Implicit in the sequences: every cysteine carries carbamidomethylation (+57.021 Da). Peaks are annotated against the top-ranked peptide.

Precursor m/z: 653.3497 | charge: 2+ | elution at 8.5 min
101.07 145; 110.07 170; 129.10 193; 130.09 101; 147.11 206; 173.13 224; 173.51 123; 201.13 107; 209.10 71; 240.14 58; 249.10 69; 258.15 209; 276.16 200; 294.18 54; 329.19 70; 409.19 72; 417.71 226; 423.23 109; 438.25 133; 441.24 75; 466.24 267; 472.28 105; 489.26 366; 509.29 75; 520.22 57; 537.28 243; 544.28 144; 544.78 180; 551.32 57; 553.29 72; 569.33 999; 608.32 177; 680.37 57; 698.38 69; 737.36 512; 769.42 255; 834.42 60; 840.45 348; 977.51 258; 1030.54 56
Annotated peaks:
147.11,y(1)
276.16,y(2)
472.28,y(4)
569.33,y(5)
698.38,y(6)
769.42,y(7)
840.45,y(8)
977.51,y(9)
489.26,y(9)(2+)
553.29,y(10)(2+)
201.13,b(2)
329.19,b(3)
466.24,b(4)
537.28,b(5)
608.32,b(6)
737.36,b(7)
834.42,b(8)
417.71,b(8)(2+)
1030.54,b(10)
129.10,y(1)-H2O
130.09,y(1)-NH3
258.15,y(2)-H2O
551.32,y(5)-H2O
680.37,y(6)-H2O
544.28,y(10)-H2O(2+)
544.78,y(10)-NH3(2+)
173.13,a(2)
438.25,a(4)
509.29,a(5)
209.10,int. HA
294.18,int. PPV
409.19,int. HAAE
423.23,int. EPPV
101.07,imm Q
110.07,imm H
Peptide: SLQHAAEPPVEK
How sure: high, 99%
Mods: none | Molecular formula: C57H92N16O19 | Theoretical neutral mass: 1304.6725 Da | Explained intensity: 95% | Backbone bonds with an ion: 9 of 11 | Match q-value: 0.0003 | Protein match: High mobility group protein 1 (HMO1, Q03973) | Position in protein: 206-217 | Protein's organism: Saccharomyces cerevisiae | Order not shown by the fragments: S1-L2, P9-V10

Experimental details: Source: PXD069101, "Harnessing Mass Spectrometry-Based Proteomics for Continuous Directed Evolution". Sample organism: Saccharomyces cerevisiae. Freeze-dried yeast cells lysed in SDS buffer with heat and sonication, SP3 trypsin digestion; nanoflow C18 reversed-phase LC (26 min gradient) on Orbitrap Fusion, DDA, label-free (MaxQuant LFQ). Enzyme: trypsin. Acquired with HCD fragmentation.